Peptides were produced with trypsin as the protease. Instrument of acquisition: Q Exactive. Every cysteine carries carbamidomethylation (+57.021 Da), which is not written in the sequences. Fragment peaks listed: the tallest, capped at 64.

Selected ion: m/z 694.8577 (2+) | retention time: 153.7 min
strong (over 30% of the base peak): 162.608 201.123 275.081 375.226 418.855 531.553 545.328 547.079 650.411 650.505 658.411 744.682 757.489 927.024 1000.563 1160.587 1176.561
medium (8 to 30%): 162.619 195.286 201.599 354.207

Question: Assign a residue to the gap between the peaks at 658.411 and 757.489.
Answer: The separation is 99.078, consistent with valine (V) at residue mass 99.068.

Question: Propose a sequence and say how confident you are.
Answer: DICNEVLGLLDK
Match probability: 99%
Could also be: none

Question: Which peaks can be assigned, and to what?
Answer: 201.123 = a2, 1000.563 = y9, 658.411 = y6, 1160.587 = y10, 757.489 = y7, 545.328 = y5, 275.081 = CN internal, 375.226 = y3

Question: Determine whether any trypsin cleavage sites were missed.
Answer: Count: 0.

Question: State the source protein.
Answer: 14-3-3 protein beta/alpha-1-like (LOC113062865, A0A6P6LY00, Carassius auratus), residues 92 to 103.

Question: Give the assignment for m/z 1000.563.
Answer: m/z 1000.563 = y9; the last 9 residues (NEVLGLLDK), charge 1+.